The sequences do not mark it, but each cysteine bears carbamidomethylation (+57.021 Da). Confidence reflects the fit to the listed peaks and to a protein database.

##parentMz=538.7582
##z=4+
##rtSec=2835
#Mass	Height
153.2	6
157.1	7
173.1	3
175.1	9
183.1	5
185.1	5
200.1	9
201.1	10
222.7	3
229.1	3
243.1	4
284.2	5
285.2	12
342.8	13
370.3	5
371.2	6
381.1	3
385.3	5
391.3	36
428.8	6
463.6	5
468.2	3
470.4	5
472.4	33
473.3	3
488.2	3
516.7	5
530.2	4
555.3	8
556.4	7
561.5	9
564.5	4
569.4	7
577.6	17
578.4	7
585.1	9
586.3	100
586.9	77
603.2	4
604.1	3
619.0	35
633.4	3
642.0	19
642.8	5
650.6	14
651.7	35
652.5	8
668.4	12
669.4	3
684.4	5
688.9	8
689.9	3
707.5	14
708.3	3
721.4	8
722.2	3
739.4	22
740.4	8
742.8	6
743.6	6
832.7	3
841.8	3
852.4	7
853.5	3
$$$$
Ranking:
1. SPGEPSIALEPMSGDDTHRR: 0.99
Calculated monoisotopic mass: 2151.0015 Da; Error: +1.0 ppm; Explained intensity: 43%; Cleavages seen: 11 of 19; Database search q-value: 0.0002
Labelled peaks: 586.3: y10(2+), 391.3: y10(3+), 739.4: b8, 642.0: y11-H2O(2+), 707.5: y12(2+), 342.8: y5(2+), 668.4: b7, 285.2: y4(2+), 175.1: y1, 740.4: b8 isotope, 721.4: b8-H2O, 555.3: b6, 569.4: y4, 852.4: b9, 371.2: b4, 684.4: y5, 185.1: b2, 853.5: b9 isotope, 468.2: b5, 669.4: b7 isotope, 722.2: b8-H2O isotope

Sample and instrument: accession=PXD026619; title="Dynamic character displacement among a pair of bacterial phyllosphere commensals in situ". Species listed for the study: Rhizobium sp. Leaf68 and Sphingomonas sp. Leaf257. The protease used was trypsin. How were the spectra acquired? On Orbitrap Fusion, using HCD. MS2 resolution: low (0.5 m/z tolerance).